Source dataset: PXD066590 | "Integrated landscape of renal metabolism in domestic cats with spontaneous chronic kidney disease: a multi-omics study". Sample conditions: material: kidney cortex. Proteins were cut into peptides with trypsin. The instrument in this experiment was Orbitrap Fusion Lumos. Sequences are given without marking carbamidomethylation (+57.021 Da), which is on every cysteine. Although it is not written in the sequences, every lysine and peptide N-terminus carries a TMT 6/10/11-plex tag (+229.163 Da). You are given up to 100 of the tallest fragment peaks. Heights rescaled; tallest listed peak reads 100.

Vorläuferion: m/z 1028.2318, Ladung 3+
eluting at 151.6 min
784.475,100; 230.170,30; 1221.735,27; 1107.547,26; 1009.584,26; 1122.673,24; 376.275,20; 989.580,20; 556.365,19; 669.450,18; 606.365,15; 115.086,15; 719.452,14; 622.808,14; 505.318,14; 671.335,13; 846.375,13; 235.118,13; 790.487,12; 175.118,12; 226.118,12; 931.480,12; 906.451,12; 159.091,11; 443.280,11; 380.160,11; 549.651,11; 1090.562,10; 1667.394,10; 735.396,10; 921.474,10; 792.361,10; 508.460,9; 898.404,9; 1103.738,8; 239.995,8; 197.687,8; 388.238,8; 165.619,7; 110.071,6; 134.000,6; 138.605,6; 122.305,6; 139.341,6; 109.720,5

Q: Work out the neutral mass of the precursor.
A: 3081.674 Da; that is (m/z − 1.00728) times 3.

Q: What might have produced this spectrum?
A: NVLLDPQLVPGGGASEM[+15.9949]AVAQALTEK
Assignment confidence: very strong, 99%

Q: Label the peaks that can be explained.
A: {"226.12": "PQ internal", "230.17": "cleaved tag", "376.28": "y1", "443.28": "b2", "505.32": "y2", "556.37": "b3", "606.37": "y3", "669.45": "b4", "719.45": "y4", "784.48": "b5", "790.49": "y5", "931.48": "y17++", "989.58": "y7", "1009.58": "b7", "1122.67": "b8", "1221.74": "b9"}

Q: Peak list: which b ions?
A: b2, b3, b4, b5, b7, b8 and b9.

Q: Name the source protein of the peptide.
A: T-complex protein 1 subunit gamma (CCT3, A0ABI7XF76), residues 400 to 425.

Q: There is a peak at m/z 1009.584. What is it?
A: Assignment for m/z 1009.584: b7, i.e. the first 7 residues (NVLLDPQ), charge 1+.

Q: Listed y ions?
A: y1, y2, y3, y4, y5, y7 and y17.